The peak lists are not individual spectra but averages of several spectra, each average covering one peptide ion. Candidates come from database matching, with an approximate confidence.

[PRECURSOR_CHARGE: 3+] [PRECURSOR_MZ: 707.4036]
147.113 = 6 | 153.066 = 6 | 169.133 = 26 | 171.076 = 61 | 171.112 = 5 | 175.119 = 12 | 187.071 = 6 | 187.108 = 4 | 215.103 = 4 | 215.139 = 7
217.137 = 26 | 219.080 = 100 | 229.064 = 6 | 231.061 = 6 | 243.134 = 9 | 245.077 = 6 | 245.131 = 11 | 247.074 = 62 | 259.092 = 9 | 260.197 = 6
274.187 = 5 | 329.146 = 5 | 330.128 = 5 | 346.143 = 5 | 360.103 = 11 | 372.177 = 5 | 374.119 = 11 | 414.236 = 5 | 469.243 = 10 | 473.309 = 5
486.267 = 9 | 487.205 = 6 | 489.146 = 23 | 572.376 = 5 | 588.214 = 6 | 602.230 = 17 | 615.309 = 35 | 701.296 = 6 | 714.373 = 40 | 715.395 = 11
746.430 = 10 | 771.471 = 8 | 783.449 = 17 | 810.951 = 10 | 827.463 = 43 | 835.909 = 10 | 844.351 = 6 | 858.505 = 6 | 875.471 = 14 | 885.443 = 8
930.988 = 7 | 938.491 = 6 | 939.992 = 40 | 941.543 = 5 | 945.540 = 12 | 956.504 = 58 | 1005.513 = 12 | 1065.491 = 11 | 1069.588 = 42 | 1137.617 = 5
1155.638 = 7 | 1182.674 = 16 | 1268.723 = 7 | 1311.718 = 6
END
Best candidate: DGVGLLPTVLDVVENPKNLK
Assignment confidence: highly likely
Alternatives: none found
PTMs: none
Intensity explained: 6%
From protein: D-methionine-binding lipoprotein MetQ (metQ, P28635)
Species: Escherichia coli
Stretches of unproven order: D1-G4, P7-V9, D11-V12, V13-N18
Ion assignments: 147.113 -> y1, 260.197 -> y2, 329.146 -> b4, 783.449 -> y14++, 941.543 -> y8, 1137.617 -> y10-H2O, 1155.638 -> y10, 1268.723 -> y11

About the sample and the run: The sample is from Escherichia coli. Fragmentation = HCD.